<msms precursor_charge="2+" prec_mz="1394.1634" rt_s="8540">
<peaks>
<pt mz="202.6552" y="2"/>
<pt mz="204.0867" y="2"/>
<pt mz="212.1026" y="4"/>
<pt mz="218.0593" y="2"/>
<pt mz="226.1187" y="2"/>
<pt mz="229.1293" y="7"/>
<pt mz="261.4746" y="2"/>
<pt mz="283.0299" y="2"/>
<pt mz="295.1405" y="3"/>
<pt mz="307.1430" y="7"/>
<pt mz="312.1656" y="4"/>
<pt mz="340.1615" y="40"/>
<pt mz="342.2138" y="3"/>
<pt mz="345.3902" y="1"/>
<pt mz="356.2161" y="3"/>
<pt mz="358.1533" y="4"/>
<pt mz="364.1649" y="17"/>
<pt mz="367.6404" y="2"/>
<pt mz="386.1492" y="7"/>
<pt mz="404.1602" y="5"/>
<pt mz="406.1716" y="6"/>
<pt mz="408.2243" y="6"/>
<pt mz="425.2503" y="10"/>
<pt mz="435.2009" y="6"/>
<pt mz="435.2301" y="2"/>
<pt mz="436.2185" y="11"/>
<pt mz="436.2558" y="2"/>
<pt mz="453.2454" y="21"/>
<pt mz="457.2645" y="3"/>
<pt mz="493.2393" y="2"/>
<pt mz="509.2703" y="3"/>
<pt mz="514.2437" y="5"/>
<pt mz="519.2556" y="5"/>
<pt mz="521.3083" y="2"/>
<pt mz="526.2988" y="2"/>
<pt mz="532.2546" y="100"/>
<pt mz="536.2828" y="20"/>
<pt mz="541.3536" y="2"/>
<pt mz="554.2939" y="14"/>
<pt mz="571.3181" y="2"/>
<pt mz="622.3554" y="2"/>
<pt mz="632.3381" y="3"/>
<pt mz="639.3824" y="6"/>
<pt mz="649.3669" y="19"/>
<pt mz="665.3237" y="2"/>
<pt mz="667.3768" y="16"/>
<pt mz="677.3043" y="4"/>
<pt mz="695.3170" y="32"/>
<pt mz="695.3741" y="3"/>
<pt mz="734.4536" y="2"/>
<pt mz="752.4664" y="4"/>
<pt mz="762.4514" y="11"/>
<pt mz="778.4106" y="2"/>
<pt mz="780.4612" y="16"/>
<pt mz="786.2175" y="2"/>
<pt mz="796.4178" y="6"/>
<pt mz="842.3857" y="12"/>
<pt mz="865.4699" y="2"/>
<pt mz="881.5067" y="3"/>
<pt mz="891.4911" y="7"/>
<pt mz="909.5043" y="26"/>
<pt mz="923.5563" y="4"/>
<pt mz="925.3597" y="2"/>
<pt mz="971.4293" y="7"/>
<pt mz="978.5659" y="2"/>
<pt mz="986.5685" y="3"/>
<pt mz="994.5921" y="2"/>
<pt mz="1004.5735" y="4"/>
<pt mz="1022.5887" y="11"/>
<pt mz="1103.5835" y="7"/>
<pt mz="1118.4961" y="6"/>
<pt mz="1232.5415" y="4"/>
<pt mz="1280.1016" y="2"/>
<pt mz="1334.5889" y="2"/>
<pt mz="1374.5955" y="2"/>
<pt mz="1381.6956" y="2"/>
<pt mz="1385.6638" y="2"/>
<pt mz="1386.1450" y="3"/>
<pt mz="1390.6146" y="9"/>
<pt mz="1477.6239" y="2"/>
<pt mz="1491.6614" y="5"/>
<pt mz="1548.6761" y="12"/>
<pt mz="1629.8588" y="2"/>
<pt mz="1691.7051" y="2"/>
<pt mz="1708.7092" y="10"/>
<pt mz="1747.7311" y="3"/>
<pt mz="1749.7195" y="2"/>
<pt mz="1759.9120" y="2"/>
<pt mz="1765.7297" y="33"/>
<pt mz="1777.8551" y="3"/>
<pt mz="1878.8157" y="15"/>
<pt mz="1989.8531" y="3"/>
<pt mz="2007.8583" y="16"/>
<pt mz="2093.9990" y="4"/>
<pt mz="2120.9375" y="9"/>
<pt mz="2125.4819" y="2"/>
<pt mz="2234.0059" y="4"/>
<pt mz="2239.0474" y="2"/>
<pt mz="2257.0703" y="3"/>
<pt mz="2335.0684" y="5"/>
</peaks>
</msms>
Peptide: PGGQLTLLEIGC[+57.0215]GTGTNFEFYPAGC[+57.0215]K (0.98)
Modified residues: carbamidomethylation on C12 and carbamidomethylation on C25
Formula: C123H187N31O39S2
Calculated monoisotopic mass: 2786.3044 Da
Mass error: +2.8 ppm
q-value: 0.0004
Protein's organism: Sparus aurata
Observed mass: 2786.312 Da
Order not fixed by the main ion series: P1-G3, G15-T16, C25-K26
Fragment ions:
- 307.1430: y(2)
- 364.1649: y(3)
- 435.2009: y(4)
- 532.2546: y(5)
- 695.3170: y(6)
- 842.3857: y(7)
- 971.4293: y(8)
- 1118.4961: y(9)
- 1232.5415: y(10)
- 1390.6146: y(12)
- 1491.6614: y(13)
- 1548.6761: y(14)
- 1708.7092: y(15)
- 1765.7297: y(16)
- 1878.8157: y(17)
- 2007.8583: y(18)
- 2120.9375: y(19)
- 2234.0059: y(20)
- 2335.0684: y(21)
- 212.1026: b(3)
- 340.1615: b(4)
- 453.2454: b(5)
- 554.2939: b(6)
- 667.3768: b(7)
- 780.4612: b(8)
- 909.5043: b(9)
- 1022.5887: b(10)
- 1747.7311: y(16)-18
- 1989.8531: y(18)-18
- 1280.1016: y(23)-17^2
- 435.2301: b(5)-18
- 436.2185: b(5)-17
- 536.2828: b(6)-18
- 649.3669: b(7)-18
- 762.4514: b(8)-18
- 891.4911: b(9)-18
- 1004.5735: b(10)-18
- 2239.0474: b(21)-17
- 312.1656: a(4)
- 425.2503: a(5)
- 526.2988: a(6)
- 639.3824: a(7)
- 752.4664: a(8)
- 881.5067: a(9)
- 994.5921: a(10)
- 218.0593: internal-GC[+57.0215]
- 226.1187: internal-PAG
- 356.2161: internal-LLE
- 386.1492: internal-PAGC[+57.0215]
- 457.2645: internal-TLLE

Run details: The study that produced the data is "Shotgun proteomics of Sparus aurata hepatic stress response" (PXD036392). The sample was obtained from Sparus aurata. Sample conditions: material: liver; trial: net handling; time: 45 days. Proteins were subjected to digestion with trypsin. MS/MS acquired on Q Exactive.